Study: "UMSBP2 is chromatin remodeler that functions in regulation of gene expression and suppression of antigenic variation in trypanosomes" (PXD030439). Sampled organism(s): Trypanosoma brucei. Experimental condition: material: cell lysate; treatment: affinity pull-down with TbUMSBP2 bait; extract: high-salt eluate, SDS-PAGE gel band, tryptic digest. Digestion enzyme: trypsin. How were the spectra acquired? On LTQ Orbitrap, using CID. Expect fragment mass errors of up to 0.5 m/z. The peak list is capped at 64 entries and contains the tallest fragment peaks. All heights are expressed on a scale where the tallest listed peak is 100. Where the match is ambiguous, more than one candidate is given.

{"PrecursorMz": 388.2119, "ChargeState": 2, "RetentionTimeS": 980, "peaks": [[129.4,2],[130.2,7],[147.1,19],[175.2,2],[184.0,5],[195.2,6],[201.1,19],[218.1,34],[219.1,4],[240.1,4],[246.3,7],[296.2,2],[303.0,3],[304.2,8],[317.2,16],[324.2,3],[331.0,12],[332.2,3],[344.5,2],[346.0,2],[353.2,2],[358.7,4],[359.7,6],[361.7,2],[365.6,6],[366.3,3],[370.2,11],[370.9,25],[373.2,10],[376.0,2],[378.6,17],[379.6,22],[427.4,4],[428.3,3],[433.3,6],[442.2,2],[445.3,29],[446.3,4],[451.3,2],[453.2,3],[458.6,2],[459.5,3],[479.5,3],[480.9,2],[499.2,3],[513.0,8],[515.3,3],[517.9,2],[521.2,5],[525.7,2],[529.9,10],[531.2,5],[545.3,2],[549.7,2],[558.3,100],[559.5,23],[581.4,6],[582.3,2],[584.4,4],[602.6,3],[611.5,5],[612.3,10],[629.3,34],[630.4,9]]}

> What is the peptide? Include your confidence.
GC(cam)LQAVK (0.99)

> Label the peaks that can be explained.
m/z 147.1: y1
m/z 246.3: y2
m/z 317.2: y3
m/z 445.3: y4
m/z 558.3: y5
m/z 218.1: b2
m/z 331.0: b3
m/z 629.3: b6
m/z 201.1: b2-NH3
m/z 442.2: b4-NH3
m/z 612.3: b6-NH3
m/z 446.3: y4 isotope
m/z 559.5: y5 isotope
m/z 630.4: b6 isotope

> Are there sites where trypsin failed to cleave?
Missed cleavages: none.

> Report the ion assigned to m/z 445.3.
The ion y4 gives the peak at m/z 445.3; it corresponds to the last 4 residues (QAVK), charge 1+.

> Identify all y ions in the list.
y1, y2, y3, y4 and y5.